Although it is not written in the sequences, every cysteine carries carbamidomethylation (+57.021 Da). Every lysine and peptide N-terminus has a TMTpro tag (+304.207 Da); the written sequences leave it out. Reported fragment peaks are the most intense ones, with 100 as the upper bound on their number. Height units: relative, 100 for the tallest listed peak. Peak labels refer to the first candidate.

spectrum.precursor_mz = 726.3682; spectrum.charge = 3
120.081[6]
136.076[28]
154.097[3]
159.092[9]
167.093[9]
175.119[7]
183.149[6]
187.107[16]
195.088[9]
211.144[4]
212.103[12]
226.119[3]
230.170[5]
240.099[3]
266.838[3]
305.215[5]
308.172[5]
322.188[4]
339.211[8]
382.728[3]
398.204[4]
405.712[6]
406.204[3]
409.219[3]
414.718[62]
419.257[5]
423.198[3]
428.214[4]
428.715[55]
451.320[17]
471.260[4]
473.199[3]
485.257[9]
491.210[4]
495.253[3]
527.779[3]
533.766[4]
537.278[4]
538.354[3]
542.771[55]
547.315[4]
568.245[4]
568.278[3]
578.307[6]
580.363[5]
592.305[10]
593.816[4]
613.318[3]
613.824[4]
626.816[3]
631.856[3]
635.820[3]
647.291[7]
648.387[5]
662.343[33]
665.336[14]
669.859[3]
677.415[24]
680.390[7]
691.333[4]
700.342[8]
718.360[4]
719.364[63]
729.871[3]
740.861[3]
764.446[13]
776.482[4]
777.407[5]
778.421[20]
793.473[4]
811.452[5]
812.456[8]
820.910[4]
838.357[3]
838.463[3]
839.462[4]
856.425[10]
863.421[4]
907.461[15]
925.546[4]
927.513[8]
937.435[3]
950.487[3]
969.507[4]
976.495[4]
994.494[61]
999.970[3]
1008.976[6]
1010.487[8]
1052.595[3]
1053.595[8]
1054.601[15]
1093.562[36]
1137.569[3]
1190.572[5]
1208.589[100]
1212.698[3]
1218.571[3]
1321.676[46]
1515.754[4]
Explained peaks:
mz,ion
175.119,y1
322.188,y2
409.219,y3
537.278,y4
665.336,y5
778.421,y6
907.461,y7
994.494,y8
1093.562,y9
1208.589,y10
1321.676,y11
729.871,y12²⁺
1515.754,y13
419.257,b1
547.315,b2
662.343,b3
719.364,b4
856.425,b5
428.715,b5²⁺
969.507,b6
485.257,b6²⁺
542.771,b7²⁺
592.305,b8²⁺
635.820,b9²⁺
700.342,b10²⁺
820.910,b12²⁺
1190.572,y10-H2O
533.766,b7-H2O²⁺
626.816,b9-H2O²⁺
691.333,b10-H2O²⁺
167.093,int GH-CO
187.107,int VS
195.088,int GH
308.172,int GHI
423.198,int DGHI
120.081,F immonium
305.215,whole tag
Best hit: NQDGHIDVSEIQQSFR
Match probability: 0.99
Calculated mass: 2176.0833 Da | Mass error: -0.3 ppm | Share of listed intensity explained: 61% | From protein: Mitochondrial adenyl nucleotide antiporter SLC25A23 (Slc25a23, Q6GQS1) | Position in protein: 91-106 | Measured neutral mass: 2176.083 Da

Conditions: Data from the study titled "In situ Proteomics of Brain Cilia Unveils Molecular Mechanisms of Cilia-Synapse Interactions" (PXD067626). Biological source: Mus musculus. Sample conditions: extract: streptavidin-enriched biotinylated proteins; fraction: fraction 3. Protein digestion was performed with trypsin. Fragmentation used: HCD.